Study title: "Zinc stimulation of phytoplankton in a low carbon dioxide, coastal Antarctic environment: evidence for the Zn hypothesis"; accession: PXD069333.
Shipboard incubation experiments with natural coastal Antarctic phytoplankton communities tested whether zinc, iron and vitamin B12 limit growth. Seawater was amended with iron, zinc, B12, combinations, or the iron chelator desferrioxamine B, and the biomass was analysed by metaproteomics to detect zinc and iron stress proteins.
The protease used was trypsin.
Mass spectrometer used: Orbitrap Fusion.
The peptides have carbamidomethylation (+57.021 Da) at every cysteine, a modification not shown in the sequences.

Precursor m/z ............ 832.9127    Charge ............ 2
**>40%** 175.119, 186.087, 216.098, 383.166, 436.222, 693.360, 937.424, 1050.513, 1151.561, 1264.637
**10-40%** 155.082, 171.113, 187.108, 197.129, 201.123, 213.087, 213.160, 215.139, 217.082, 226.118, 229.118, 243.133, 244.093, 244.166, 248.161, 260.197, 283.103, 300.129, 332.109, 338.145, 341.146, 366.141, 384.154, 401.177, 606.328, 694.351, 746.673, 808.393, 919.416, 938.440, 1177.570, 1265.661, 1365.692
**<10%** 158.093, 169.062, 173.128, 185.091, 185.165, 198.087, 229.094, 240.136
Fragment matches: a2 = 158.09; b2-NH3 = 169.06; internal GI = 171.11; b2 = 186.09; internal TL-H2O = 197.13; internal NT-H2O = 198.09; internal TL = 215.14; internal NT = 216.10; internal NN = 229.09; internal IE = 243.13; y2 = 248.16; b3-NH3 = 283.10; b3 = 300.13; internal EDS = 332.11; b4-H2O = 383.17; b4-NH3 = 384.15; b4 = 401.18; y4 = 436.22; y6 = 606.33; y7 = 693.36; y8 = 808.39; y9-H2O = 919.42; y9 = 937.42; y10 = 1050.51; y11 = 1151.56; y12 = 1264.64; y13 = 1365.69
Best candidate: ANNTLTIEDSGIGMTK
P(correct): 99%
Modified residues: none
Calculated monoisotopic mass: 1663.8087 Da
Precursor mass error: +1.3 ppm
Intensity explained: 69%
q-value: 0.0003